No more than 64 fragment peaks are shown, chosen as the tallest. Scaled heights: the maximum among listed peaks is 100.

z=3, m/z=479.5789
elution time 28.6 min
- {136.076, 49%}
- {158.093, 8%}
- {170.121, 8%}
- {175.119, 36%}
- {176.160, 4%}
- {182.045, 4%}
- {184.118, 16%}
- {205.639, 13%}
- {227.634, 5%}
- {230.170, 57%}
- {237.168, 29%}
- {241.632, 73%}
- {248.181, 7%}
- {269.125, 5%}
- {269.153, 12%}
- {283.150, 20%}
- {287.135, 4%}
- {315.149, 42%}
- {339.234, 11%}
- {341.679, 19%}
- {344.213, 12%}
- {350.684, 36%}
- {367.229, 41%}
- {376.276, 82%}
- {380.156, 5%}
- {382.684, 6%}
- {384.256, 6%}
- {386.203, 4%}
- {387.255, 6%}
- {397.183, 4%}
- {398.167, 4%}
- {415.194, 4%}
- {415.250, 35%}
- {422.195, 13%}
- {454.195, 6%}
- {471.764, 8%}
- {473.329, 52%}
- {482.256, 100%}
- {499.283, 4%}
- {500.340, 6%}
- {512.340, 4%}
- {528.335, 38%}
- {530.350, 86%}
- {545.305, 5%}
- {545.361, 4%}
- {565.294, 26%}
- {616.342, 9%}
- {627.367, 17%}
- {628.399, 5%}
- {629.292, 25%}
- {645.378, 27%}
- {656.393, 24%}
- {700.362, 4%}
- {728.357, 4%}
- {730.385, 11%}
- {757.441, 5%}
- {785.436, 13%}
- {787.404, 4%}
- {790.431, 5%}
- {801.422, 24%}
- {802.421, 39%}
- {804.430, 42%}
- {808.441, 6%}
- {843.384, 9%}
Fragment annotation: 376.276: y(1), 473.329: y(2), 237.168: y(2)++, 530.350: y(3), 645.378: y(4), 808.441: y(5), 367.229: b(1), 184.118: b(1)++, 482.256: b(2), 241.632: b(2)++, 629.292: b(3), 315.149: b(3)++, 454.195: b(5)++, 512.340: y(3)-H2O, 627.367: y(4)-H2O, 790.431: y(5)-H2O, 565.294: b(3)-CH4SO, 728.357: b(4)-CH4SO, 843.384: b(5)-CH4SO, 339.234: a(1), 136.076: immonium Y, 230.170: whole tag
Peptide: [TMT6plex]-HDM[Oxidation]YDGPK[TMT6plex] (99%)
Share of listed intensity explained: 59% | Backbone bonds with an ion: 7 of 7 | Protein's organism: Drosophila melanogaster | Order taken from the database: none

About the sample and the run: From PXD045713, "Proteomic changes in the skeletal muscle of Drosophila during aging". Taxon: Drosophila melanogaster. Sample details: run type: fraction series; strain: w1118; material: thorax (skeletal muscle), male; mixed conditions: age 1 week and 8 weeks; fraction: 7. The digestion used trypsin. The instrument was Orbitrap Fusion, and the fragmentation method was HCD.